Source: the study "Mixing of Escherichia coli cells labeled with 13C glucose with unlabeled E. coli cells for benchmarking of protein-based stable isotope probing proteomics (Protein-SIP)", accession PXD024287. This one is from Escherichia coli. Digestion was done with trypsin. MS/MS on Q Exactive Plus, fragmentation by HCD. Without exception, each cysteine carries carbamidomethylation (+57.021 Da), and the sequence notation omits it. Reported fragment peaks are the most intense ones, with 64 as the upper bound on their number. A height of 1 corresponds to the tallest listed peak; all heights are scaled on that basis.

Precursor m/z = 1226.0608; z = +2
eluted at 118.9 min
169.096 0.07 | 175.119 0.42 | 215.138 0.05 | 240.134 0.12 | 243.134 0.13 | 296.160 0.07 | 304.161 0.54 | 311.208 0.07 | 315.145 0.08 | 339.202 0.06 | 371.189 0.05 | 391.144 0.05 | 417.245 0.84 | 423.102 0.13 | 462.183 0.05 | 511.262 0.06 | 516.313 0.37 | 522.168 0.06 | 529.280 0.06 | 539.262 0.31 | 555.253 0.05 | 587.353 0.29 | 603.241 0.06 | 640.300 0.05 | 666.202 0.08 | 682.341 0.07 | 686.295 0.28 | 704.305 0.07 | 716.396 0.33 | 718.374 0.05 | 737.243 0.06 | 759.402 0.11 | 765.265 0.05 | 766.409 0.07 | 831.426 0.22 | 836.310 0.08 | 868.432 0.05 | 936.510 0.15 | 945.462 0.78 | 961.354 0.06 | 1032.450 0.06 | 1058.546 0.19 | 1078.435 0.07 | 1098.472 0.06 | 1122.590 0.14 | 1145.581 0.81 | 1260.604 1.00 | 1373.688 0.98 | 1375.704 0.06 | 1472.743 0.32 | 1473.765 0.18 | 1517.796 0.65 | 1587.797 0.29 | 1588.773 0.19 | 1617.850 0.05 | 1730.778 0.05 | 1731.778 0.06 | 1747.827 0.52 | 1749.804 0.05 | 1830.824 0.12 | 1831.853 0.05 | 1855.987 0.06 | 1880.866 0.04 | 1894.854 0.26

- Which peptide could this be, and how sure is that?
  #1 ELAGWM[Oxidation]CDVLDSINDEAVIER [0.99]

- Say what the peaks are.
  175.119 [y1] | 215.138 [a2] | 243.134 [b2] | 296.160 [b3-H2O] | 304.161 [y2] | 315.145 [AGW internal] | 371.189 [b4] | 391.144 [GWM[Oxidation] internal] | 417.245 [y3] | 423.102 [M[Oxidation]CD internal] | 462.183 [AGWM[Oxidation] internal] | 516.313 [y4] | 522.168 [M[Oxidation]CDV internal] | 539.262 [b5-H2O] | 587.353 [y5] | 686.295 [b6-H2O] | 704.305 [b6] | 716.396 [y6] | 831.426 [y7] | 945.462 [y8] | 961.354 [b8-H2O] | 1032.450 [y17-NH3^2+] | 1058.546 [y9] | 1078.435 [b9] | 1145.581 [y10] | 1260.604 [y11] | 1373.688 [y12] | 1472.743 [y13] | 1587.797 [y14] | 1730.778 [y15-NH3] | 1731.778 [y15-NH3 13C] | 1747.827 [y15] | 1894.854 [y16]

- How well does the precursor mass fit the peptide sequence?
  Theoretical m/z = 1226.0620, thus error = -0.9 ppm.

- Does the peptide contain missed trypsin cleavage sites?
  No site was missed.